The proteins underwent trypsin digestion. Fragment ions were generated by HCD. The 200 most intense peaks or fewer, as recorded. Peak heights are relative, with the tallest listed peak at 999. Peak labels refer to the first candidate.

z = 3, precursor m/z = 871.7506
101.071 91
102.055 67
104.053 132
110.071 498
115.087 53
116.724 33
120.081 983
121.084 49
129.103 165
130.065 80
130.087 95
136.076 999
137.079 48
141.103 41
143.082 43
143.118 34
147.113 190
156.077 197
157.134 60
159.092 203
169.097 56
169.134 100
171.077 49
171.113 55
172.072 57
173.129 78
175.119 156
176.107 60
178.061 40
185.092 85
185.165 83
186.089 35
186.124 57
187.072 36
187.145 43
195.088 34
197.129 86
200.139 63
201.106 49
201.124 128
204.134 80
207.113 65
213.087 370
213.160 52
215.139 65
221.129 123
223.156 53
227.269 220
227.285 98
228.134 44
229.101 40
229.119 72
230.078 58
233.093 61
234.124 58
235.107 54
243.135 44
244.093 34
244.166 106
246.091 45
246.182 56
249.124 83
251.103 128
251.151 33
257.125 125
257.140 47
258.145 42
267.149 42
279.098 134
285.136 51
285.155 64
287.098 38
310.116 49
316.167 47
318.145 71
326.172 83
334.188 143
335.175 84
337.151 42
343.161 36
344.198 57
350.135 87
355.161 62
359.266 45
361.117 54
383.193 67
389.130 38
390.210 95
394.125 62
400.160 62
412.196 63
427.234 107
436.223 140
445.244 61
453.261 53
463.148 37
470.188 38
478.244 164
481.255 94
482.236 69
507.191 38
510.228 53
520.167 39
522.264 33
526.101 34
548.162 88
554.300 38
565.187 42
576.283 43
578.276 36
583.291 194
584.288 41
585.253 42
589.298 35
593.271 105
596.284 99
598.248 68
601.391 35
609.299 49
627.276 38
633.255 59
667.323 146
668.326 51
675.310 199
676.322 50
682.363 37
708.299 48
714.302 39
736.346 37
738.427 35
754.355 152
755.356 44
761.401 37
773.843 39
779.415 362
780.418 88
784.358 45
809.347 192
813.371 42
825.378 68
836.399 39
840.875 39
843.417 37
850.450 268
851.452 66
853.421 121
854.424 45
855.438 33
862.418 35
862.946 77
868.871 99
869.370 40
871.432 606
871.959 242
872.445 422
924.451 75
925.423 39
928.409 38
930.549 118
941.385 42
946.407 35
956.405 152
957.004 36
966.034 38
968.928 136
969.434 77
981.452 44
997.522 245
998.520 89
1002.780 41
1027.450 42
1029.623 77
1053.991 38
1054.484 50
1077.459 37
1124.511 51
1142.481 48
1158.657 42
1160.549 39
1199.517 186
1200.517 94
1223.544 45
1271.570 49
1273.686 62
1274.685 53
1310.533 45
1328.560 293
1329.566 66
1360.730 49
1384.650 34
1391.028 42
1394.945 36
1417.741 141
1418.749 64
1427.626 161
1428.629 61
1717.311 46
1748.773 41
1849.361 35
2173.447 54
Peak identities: 104.053 [imm M] | 120.081 [imm F] | 121.084 [imm F iso1] | 129.103 [y1-H2O] | 130.087 [y1-NH3] | 147.113 [y1] | 186.124 [y2-H2O] | 204.134 [y2] | 221.129 [a2] | 249.124 [b2] | 285.155 [internal-NVA] | 316.167 [internal-FAP] | 318.145 [b3-H2O] | 335.175 [y3] | 343.161 [internal-DLN] | 344.198 [internal-PVF] | 350.135 [internal-SFD] | 361.117 [internal-NMD] | 390.210 [y7^2+] | 436.223 [y4] | 445.244 [internal-PVFT] | 576.283 [internal-PVFTM] | 583.291 [y5] | 598.248 [b5] | 682.363 [y6] | 761.401 [y7-H2O] | 779.415 [y7] | 780.418 [y7 iso1] | 825.378 [b7] | 850.450 [y8] | 851.452 [y8 iso1] | 924.451 [b8] | 997.522 [y9] | 998.520 [y9 iso1] | 1223.544 [b11-NH3]
Best candidate: FTSFDLNVANMDNFFAPVFTMGK
P(correct): 90%
Formula: C121H173N27O34S2
Calculated mass: 2612.2080 Da
Error: +8.4 ppm
Explained intensity: 24%
Backbone bonds with an ion: 13 of 22
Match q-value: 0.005
Neutral mass: 2612.230 Da
Specificity: one end was not made by the enzyme
Order taken from the database: F1-T2, S3-D5, L6-N7, A9-F14